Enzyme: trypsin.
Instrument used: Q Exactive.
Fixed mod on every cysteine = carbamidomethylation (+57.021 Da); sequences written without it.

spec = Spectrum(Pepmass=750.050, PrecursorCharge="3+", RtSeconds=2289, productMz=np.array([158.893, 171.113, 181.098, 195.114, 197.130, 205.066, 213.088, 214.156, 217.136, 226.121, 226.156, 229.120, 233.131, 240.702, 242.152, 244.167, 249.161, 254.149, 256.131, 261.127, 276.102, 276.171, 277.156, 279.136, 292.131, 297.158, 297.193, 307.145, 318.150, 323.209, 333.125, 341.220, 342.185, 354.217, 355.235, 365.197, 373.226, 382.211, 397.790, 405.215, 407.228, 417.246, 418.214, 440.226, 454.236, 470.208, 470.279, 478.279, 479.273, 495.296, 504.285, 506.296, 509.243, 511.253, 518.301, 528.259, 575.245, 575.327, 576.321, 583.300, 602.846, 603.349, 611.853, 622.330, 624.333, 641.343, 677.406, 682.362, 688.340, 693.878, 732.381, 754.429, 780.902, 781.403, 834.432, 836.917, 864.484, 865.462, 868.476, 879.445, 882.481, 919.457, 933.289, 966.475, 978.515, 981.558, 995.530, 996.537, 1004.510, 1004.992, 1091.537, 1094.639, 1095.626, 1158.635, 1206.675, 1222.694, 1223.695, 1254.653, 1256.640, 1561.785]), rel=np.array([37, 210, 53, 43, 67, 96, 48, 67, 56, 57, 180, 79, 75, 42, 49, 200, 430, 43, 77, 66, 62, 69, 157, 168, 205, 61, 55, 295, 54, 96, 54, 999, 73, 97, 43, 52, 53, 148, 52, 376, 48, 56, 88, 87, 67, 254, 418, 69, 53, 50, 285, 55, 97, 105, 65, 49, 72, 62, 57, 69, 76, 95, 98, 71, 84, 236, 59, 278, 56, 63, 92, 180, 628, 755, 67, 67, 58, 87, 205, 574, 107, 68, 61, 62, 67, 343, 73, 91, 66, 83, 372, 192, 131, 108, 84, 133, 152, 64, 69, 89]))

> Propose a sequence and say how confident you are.
LGAGM[Oxidation]LEPPFKPDPQAIYCK [firm]

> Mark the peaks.
m/z 781.403: y13++ isotope
m/z 780.902: y13++
m/z 879.445: y7+
m/z 470.279: internal-PPFK
m/z 1091.537: y9+
m/z 307.145: y2+
m/z 682.362: internal-PPFKPD
m/z 470.208: y3+
m/z 171.113: b2+
m/z 382.211: b5-CH4SO+
m/z 732.381: y12++
m/z 440.226: y7++
m/z 342.185: internal-PPF
m/z 583.300: y4+
m/z 214.156: a3+
m/z 836.917: y14-NH3++
m/z 1254.653: b12+
m/z 966.475: y16-H2O++
m/z 276.102: internal-AGM[Oxidation]
m/z 297.158: internal-PQA
m/z 688.340: b7+
m/z 318.150: internal-GM[Oxidation]L
m/z 333.125: internal-GAGM[Oxidation]
m/z 373.226: internal-PFK
m/z 495.296: b6-CH4SO+
m/z 242.152: b3+
Probably co-isolated: LYQLLNLHYPPK, charge 2, m/z 749.93; its peaks: y2+ 244.167, b2+ 277.156, y3+ 341.220, b3+ 405.215, y4+ 504.285, b4+ 518.301, y5+ 641.343, y6+ 754.429, y7+ 868.476, y8+ 981.558, y9+ 1094.639, b9+ 1158.635, y10+ 1222.694